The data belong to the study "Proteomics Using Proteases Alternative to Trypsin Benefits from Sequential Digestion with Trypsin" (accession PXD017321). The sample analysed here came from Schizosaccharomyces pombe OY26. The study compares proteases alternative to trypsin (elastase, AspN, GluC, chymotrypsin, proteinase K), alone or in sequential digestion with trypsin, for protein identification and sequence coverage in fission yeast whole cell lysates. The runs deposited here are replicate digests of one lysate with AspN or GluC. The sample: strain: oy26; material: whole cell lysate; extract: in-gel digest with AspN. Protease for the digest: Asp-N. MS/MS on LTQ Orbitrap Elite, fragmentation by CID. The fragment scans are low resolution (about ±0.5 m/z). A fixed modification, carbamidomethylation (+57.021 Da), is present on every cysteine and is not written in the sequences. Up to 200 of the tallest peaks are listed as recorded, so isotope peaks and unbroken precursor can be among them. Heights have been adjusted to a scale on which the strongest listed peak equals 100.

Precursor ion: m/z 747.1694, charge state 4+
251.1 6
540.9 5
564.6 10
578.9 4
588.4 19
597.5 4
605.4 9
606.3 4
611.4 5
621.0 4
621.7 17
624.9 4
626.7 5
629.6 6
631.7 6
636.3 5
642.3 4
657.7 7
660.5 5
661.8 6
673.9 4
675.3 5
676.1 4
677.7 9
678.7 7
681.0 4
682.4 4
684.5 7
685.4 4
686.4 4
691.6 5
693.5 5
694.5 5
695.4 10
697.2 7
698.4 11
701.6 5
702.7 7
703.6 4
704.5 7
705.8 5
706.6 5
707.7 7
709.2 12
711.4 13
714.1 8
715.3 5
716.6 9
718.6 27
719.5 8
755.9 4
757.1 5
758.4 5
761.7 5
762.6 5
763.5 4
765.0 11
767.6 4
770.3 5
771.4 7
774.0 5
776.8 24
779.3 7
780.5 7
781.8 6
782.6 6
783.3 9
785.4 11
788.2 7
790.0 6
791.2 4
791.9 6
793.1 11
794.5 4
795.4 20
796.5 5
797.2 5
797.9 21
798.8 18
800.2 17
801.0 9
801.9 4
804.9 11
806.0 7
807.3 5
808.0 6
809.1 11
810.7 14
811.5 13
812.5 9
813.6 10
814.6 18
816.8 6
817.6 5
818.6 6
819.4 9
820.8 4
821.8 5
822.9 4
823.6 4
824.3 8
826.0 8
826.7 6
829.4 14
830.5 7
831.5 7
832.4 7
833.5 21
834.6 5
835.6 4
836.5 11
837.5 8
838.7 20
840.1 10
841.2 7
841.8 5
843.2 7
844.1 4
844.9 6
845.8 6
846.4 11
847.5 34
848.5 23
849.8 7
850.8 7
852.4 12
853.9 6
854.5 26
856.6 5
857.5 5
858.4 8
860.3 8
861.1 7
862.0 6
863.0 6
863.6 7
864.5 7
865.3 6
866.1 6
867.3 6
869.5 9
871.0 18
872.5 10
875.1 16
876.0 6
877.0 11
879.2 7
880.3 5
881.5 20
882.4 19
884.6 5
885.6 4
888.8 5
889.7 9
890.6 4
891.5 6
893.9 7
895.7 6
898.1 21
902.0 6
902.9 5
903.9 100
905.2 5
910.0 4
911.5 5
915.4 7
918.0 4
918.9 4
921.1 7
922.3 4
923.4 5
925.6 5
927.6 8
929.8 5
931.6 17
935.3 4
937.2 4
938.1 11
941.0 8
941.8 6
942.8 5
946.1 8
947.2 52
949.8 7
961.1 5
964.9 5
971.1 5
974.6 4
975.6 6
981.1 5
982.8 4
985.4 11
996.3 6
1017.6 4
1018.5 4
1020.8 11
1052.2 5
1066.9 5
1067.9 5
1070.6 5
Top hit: DYPIVGISKVERLKDALAAVELKLSEE
Match probability: 99%
Mods: none | Molecular formula: C134H225N33O43 | Calculated mass: 2984.6434 Da | Precursor mass error: +1.7 ppm | Explained intensity: 14% | Bonds covered: 7 of 26 | Taxon: Schizosaccharomyces pombe | Measured neutral mass: 2984.648 Da | Stretches of unproven order: D1-V5, G6-A18, K23-E26
What each peak is:
605.4 → y5
718.6 → y6
847.5 → y7
1017.6 → y9
588.4 → b5
985.4 → b18²⁺
1020.8 → b19²⁺
947.2 → b26³⁺
829.4 → y7-H2O
800.2 → b14²⁺ or y22³⁺
606.3 → y5 isotope
719.5 → y6 isotope
848.5 → y7 isotope